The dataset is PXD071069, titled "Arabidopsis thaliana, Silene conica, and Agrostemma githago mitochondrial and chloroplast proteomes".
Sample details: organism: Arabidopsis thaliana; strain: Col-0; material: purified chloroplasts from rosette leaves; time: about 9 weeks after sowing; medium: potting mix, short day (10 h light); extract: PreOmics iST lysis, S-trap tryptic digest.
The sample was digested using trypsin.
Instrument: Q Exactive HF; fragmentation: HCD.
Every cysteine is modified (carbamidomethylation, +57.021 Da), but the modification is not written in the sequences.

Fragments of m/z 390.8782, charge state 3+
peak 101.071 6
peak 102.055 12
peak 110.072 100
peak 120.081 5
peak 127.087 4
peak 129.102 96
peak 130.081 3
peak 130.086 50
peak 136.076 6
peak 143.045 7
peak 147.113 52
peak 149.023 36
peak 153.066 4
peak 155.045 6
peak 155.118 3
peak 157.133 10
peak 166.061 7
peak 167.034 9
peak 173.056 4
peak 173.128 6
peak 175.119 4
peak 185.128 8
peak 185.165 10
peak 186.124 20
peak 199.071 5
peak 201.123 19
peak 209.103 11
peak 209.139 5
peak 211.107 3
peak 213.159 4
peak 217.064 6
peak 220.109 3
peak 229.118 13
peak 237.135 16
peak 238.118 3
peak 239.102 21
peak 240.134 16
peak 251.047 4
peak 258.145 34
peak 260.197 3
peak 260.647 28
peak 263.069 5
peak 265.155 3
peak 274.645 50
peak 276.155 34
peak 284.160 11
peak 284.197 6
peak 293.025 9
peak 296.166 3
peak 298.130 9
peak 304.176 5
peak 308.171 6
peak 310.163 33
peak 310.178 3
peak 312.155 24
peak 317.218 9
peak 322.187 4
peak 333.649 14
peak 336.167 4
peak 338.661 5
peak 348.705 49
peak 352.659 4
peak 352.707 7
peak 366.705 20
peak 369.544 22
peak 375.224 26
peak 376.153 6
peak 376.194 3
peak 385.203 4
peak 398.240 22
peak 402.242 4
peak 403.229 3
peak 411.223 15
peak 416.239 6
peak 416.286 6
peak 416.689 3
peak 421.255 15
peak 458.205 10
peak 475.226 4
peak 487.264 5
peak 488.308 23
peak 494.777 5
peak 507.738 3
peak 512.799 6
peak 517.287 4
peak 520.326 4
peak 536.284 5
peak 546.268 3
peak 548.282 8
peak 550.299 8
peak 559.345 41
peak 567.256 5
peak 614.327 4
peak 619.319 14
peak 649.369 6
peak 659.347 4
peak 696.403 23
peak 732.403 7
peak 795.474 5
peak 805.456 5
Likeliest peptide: M[+15.9949]DLVHALVEK
Est. probability: 0.99
Lower-ranked matches: none in contention
Formula: C51H87N13O16S
Precursor error: +1.1 ppm
Intensity explained: 54%
Order taken from the database: M1-D2
Explained peaks: 147.113 -> y1 | 276.155 -> y2 | 375.224 -> y3 | 488.308 -> y4 | 559.345 -> y5 | 696.403 -> y6 | 348.705 -> y6^2 | 795.474 -> y7 | 398.240 -> y7^2 | 263.069 -> b2 | 376.153 -> b3 | 475.226 -> b4 | 129.102 -> y1-H2O | 130.086 -> y1-NH3 | 258.145 -> y2-H2O | 199.071 -> b2-CH4SO | 312.155 -> b3-CH4SO | 411.223 -> b4-CH4SO | 548.282 -> b5-CH4SO | 619.319 -> b6-CH4SO | 732.403 -> b7-CH4SO | 369.544 -> p-CH4SO^3 | 385.203 -> p-NH3^3 | 284.197 -> int. ALV | 308.171 -> int. VHA | 322.187 -> int. HAL | 421.255 -> int. LVHA | 102.055 -> immonium E | 110.072 -> immonium H